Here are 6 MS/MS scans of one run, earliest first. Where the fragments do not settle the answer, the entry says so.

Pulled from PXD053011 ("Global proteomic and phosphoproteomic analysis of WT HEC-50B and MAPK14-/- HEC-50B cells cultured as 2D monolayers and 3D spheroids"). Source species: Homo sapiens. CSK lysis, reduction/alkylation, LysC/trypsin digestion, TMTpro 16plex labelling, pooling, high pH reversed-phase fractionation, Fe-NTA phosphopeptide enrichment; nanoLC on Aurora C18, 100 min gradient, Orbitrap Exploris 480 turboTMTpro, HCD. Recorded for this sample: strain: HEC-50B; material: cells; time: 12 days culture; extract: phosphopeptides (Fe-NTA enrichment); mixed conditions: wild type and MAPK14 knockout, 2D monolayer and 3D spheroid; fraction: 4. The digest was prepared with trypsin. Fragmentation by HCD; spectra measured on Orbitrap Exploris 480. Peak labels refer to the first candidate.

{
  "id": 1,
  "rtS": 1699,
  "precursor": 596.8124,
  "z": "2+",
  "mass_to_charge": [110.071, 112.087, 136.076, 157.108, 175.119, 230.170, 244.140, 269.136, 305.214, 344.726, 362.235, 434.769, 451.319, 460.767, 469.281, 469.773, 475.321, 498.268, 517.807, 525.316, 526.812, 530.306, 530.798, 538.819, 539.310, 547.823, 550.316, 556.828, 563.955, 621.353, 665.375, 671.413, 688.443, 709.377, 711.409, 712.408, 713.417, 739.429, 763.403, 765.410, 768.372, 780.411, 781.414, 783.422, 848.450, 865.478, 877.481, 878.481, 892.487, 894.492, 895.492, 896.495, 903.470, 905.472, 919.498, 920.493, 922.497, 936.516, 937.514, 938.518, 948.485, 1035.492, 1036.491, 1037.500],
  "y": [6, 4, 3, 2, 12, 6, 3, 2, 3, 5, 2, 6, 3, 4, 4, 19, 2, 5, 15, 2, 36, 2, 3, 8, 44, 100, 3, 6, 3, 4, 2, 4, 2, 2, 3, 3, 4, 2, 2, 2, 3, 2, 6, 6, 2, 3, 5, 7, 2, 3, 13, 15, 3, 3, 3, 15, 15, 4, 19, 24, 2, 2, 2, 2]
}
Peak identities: 175.119 -> y1, 362.235 -> b1, 475.321 -> b2, 688.443 -> b4, 344.726 -> b4++, 157.108 -> y1-H2O, 244.140 -> y2-H3PO4, 671.413 -> b4-NH3, 460.767 -> b6-H3PO4++, 547.823 -> precursor-H3PO4++, 112.087 -> imm R-NH3, 136.076 -> imm Y, 305.214 -> whole tag
Interpretation: (tmtpro)-GIGRYS(ph)R
P(correct): 0.98

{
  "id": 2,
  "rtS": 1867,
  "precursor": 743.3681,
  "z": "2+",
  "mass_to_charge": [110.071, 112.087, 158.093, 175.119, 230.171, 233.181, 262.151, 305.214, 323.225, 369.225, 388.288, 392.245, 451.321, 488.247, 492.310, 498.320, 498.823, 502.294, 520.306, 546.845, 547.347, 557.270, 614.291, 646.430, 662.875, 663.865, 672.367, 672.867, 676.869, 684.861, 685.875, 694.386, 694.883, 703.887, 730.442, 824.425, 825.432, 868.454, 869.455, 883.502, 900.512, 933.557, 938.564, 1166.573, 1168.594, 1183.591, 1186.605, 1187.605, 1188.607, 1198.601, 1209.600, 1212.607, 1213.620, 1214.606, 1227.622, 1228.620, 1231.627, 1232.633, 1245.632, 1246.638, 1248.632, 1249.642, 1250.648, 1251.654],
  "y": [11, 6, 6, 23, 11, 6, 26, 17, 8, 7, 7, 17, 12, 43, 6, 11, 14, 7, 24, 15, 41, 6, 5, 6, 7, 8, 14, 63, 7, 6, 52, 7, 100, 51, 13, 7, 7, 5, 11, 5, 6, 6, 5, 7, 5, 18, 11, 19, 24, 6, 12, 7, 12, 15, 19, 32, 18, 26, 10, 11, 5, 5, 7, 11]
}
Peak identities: 175.119 -> y1, 262.151 -> y2, 488.247 -> y4, 392.245 -> b1, 520.306 -> b2, 730.442 -> b4, 158.093 -> y1-NH3, 557.270 -> y5-H3PO4, 868.454 -> y8-H3PO4, 502.294 -> b2-H2O, 900.512 -> b6-H3PO4, 492.310 -> a2, 112.087 -> imm R-NH3, 305.214 -> whole tag
Interpretation: (tmtpro)-SQPLTS(ph)PESR
P(correct): 0.98

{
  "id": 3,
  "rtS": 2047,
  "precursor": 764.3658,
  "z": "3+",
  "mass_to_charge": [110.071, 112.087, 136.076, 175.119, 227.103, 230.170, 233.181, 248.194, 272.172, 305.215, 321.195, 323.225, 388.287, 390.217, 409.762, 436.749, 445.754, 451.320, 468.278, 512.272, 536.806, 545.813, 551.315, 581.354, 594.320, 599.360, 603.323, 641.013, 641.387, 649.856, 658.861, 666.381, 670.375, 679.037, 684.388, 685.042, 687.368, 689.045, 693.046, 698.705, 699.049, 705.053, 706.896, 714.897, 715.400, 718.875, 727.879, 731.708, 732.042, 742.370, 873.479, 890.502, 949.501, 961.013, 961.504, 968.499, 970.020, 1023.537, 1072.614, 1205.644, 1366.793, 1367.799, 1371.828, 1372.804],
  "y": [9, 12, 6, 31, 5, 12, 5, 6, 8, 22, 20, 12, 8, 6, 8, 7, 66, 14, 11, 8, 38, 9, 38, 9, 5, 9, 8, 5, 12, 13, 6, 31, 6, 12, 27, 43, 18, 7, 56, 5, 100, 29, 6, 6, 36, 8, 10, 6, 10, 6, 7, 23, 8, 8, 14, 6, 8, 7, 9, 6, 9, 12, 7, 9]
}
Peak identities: 175.119 -> y1, 641.387 -> y6, 321.195 -> y6++, 890.502 -> b5, 445.754 -> b5++, 742.370 -> b10++, 1023.537 -> y10-H3PO4, 512.272 -> y10-H3PO4++, 873.479 -> b5-NH3, 436.749 -> b5-H2O++, 1072.614 -> b7-H3PO4, 536.806 -> b7-H3PO4++, 649.856 -> b9-H3PO4++, 731.708 -> precursor-H3PO4+++, 112.087 -> imm R-NH3, 305.215 -> whole tag, 732.042 -> precursor-H3PO4+++ isotope
Interpretation: (tmtpro)-RVTNDIS(ph)PESS(ph)PGVGRR
P(correct): 0.80
Runners-up: (tmtpro)-RVTNDIS(ph)PES(ph)SPGVGRR (confidence 0.05)
The site of the modification is ambiguous.

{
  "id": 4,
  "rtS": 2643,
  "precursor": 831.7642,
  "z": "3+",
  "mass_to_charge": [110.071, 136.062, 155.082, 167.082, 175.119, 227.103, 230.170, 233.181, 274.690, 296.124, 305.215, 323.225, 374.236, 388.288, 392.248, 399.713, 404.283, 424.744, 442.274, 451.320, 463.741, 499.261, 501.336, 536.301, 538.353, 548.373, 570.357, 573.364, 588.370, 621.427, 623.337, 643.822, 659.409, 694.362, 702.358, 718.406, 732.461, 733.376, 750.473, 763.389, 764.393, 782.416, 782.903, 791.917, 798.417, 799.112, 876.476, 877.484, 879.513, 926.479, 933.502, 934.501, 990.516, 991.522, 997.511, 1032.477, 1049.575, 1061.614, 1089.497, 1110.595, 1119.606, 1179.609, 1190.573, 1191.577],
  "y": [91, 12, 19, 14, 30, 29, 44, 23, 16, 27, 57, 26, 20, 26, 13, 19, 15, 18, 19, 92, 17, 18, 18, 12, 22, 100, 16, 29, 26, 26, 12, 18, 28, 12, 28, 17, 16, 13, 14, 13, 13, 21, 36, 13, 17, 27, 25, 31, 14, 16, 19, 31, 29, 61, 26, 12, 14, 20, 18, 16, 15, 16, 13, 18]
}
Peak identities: 451.320 -> y1, 621.427 -> y3, 750.473 -> y4, 879.513 -> y5, 442.274 -> b1, 798.417 -> b4, 399.713 -> b4++, 926.479 -> b5, 463.741 -> b5++, 997.511 -> b6, 499.261 -> b6++, 1110.595 -> b7, 732.461 -> y4-H2O, 1061.614 -> y7-H3PO4, 702.358 -> b10-H3PO4++, 799.112 -> precursor-H3PO4+++, 110.071 -> imm H, 305.215 -> whole tag
Interpretation: (tmtpro)-HNNQQALSHS(ph)IEEGLK(tmtpro)
P(correct): 0.90
Runners-up: (tmtpro)-HNNQQALS(ph)HSIEEGLK(tmtpro) (confidence 0.05)
The site of the modification is ambiguous.

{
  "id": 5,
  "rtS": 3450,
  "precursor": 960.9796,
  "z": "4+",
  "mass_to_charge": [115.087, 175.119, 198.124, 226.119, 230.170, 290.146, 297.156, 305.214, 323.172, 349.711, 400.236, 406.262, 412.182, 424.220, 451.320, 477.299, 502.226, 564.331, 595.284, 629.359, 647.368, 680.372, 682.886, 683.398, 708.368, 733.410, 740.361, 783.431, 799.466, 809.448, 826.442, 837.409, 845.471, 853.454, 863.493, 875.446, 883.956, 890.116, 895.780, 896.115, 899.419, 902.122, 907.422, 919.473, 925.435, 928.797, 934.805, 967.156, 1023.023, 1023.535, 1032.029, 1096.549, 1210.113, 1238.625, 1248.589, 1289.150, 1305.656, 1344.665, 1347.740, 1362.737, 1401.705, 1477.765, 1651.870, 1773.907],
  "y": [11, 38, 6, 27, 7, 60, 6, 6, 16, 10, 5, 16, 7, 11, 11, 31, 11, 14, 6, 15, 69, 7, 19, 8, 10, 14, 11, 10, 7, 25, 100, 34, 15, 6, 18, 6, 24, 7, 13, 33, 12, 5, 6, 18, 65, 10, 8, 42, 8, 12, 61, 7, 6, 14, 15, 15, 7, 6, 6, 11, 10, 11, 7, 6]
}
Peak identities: 175.119 -> y1, 290.146 -> y2, 502.226 -> y4, 682.886 -> y12++, 733.410 -> y13++, 1651.870 -> y15, 826.442 -> y15++, 902.122 -> y26+++, 406.262 -> b1, 477.299 -> b2, 564.331 -> b3, 853.454 -> y7-NH3, 1347.740 -> y12-NH3, 1023.023 -> y19-NH3++, 647.368 -> b4-H3PO4, 845.471 -> b6-H3PO4, 925.435 -> b6-H2O, 1248.589 -> b9-NH3, 198.124 -> PQ-CO internal, 226.119 -> PQ internal, 297.156 -> PQA internal, 323.172 -> PPQ internal, 424.220 -> TPPQ internal, 305.214 -> whole tag
Interpretation: (tmtpro)-TAST(ph)PTPPQTGGGLEPQANGETPQVAVIVRPDDR
P(correct): 0.85
Runners-up: other (confidence 0.15)

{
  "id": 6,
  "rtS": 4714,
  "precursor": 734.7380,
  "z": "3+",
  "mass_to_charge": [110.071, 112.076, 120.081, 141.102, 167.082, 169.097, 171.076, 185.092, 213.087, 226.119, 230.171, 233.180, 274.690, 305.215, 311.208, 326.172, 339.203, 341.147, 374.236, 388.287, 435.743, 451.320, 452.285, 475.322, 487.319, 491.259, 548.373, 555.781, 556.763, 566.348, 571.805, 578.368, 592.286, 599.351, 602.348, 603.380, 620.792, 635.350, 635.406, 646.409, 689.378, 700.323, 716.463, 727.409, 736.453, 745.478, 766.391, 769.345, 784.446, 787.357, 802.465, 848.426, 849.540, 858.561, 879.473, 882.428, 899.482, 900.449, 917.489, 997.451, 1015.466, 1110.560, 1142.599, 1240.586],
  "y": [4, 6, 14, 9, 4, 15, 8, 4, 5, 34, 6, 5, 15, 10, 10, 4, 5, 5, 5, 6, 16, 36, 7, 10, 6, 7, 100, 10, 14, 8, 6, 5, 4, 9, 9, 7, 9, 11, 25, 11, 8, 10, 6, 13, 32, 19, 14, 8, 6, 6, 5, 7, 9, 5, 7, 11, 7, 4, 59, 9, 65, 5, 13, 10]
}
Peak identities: 451.320 -> y1, 548.373 -> y2, 274.690 -> y2++, 635.406 -> y3, 736.453 -> y4, 849.540 -> y5, 700.323 -> b3, 787.357 -> b4, 900.449 -> b5, 1015.466 -> b6, 1240.586 -> b9, 487.319 -> b2-H3PO4, 602.348 -> b3-H3PO4, 689.378 -> b4-H3PO4, 769.345 -> b4-H2O, 802.465 -> b5-H3PO4, 882.428 -> b5-H2O, 917.489 -> b6-H3PO4, 997.451 -> b6-H2O, 1142.599 -> b9-H3PO4, 141.102 -> PA-CO internal, 167.082 -> SP-H2O internal, 169.097 -> PA internal, 185.092 -> SP internal, 213.087 -> DP internal, 226.119 -> PAG internal, 326.172 -> LDP internal, 339.203 -> PAGL internal, 341.147 -> DPAG internal, 452.285 -> PAGLL internal, 305.215 -> whole tag
Interpretation: (tmtpro)-S(ph)LDSLDPAGLLTSPK(tmtpro)
P(correct): 0.99